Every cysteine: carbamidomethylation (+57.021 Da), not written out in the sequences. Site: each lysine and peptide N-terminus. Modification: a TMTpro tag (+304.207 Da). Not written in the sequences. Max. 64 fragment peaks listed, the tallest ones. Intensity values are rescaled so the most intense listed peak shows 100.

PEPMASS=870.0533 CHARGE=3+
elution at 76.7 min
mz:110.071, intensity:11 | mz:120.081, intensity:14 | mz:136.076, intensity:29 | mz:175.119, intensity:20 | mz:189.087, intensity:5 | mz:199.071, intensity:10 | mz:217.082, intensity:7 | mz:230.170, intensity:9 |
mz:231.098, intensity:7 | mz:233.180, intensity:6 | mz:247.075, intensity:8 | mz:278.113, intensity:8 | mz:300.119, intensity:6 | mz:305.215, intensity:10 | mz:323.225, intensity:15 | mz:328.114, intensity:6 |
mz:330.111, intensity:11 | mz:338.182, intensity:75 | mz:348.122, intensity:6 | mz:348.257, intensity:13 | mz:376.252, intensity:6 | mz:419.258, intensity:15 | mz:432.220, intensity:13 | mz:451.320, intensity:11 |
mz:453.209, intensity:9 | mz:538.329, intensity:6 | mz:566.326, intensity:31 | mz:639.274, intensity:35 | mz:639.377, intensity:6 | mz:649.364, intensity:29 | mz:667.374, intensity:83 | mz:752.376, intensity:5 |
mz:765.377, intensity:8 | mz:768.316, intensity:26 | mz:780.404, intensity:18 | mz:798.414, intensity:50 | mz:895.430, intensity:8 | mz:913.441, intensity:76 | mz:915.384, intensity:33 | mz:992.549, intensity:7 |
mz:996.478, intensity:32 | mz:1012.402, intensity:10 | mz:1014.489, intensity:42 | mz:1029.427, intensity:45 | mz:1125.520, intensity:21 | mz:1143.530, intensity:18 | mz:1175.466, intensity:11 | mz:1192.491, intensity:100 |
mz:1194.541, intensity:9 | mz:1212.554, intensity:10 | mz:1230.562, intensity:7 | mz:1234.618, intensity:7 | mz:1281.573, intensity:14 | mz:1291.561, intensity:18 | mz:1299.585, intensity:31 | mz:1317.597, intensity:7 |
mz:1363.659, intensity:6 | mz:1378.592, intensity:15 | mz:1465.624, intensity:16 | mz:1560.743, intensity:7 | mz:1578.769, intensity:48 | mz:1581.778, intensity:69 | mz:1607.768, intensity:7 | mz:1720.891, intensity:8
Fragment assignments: 175.119 (y1), 338.182 (y2), 453.209 (y3), 639.274 (y5), 768.316 (y6), 915.384 (y7), 1029.427 (y8), 1192.491 (y9), 1291.561 (y10), 1378.592 (y11), 1465.624 (y12), 419.258 (b1), 566.326 (b2), 667.374 (b3), 798.414 (b4), 913.441 (b5), 1014.489 (b6), 1143.530 (b7), 1230.562 (b8), 1317.597 (b9), 1012.402 (y8-NH3), 1175.466 (y9-NH3), 649.364 (b3-H2O), 780.404 (b4-H2O), 895.430 (b5-H2O), 996.478 (b6-H2O), 1125.520 (b7-H2O), 1212.554 (b8-H2O), 1299.585 (b9-H2O), 538.329 (a2), 639.377 (a3), 189.087 (internal DT-CO), 199.071 (internal DT-H2O), 217.082 (internal DT), 231.098 (internal TE), 247.075 (internal MD), 278.113 (internal YN), 330.111 (internal TMD-H2O), 348.122 (internal TMD), 120.081 (immonium F), 136.076 (immonium Y), 305.215 (whole tag)
Sequence: NFTMDTESSVYNFEGEDYR 99%
Modified residues: only the fixed ones
Calculated mass: 2607.1396 Da
Mass error: -0.6 ppm
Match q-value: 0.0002
Protein match: SWI/SNF related, matrix associated, actin dependent regulator of chromatin, subfamily a, member 5 (Smarca5, A0A8I5ZQQ5)
Species: Rattus norvegicus
Order not shown by the fragments: G15-E16

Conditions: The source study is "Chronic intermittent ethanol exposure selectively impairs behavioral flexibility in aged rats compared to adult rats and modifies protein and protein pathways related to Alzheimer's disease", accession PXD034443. Species of origin: Rattus norvegicus. Recorded for this sample: material: hippocampus; time: aged (70 weeks old at start); tmt mix: ethanol gavage and water gavage rats; fraction: 14. Digestion: trypsin. The experiment used Q Exactive HF as its mass spectrometer.